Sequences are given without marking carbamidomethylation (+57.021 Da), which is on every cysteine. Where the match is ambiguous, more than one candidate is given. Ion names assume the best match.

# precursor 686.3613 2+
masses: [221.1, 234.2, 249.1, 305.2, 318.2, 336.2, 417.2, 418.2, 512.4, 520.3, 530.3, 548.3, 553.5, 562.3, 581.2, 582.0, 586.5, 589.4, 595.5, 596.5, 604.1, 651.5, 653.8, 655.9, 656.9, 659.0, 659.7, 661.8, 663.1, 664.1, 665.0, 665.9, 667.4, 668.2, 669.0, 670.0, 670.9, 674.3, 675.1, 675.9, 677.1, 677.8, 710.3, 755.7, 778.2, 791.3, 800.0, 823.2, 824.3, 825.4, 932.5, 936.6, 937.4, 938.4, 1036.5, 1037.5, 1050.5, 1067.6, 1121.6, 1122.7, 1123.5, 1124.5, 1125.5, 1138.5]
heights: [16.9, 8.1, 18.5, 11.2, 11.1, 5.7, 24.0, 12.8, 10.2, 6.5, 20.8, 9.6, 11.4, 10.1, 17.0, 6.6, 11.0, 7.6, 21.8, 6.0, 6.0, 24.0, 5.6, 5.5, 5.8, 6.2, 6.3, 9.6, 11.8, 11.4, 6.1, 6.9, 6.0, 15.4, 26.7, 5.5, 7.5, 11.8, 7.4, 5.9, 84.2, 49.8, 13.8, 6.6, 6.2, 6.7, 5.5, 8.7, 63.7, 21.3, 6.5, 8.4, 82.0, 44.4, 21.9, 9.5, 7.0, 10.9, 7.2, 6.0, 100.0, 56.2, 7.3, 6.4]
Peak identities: 221.1 a2; 234.2 y2; 249.1 b2; 305.2 y3; 318.2 b3-H2O; 336.2 b3; 417.2 b4-H2O; 418.2 y4; 520.3 a5; 530.3 b5-H2O; 548.3 b5; 562.3 y10 2+; 581.2 y5; 677.1 precursor-H2O 2+; 710.3 y6; 791.3 b7; 824.3 y7; 825.4 y7 iso1; 937.4 y8; 938.4 y8 iso1; 1036.5 y9; 1037.5 y9 iso1; 1050.5 b9-NH3; 1067.6 b9; 1121.6 b10-NH3; 1122.7 b10-NH3 iso1; 1123.5 y10; 1124.5 y10 iso1; 1138.5 b10
Top hit: TFSVLNEYLASK - confident
Chemical formula: C63H98N14O20
Theoretical neutral mass: 1370.7082 Da
Backbone bonds with an ion: 9 of 11
From protein: Elongation factor 1-gamma (KP509_09G069500, A0A8T2U3M3)
Location: 138-149
Taxon: Ceratopteris richardii
Observed mass: 1370.708 Da

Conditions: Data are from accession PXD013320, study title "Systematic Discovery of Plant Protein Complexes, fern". Sample origin: Ceratopteris richardii. The sample: run type: fraction series; material: frond extract; extract: native extract, size exclusion chromatography. Digested with trypsin. Tandem mass spectra were obtained on Orbitrap Fusion. Fragment masses are of low resolution, good to about 0.5 m/z.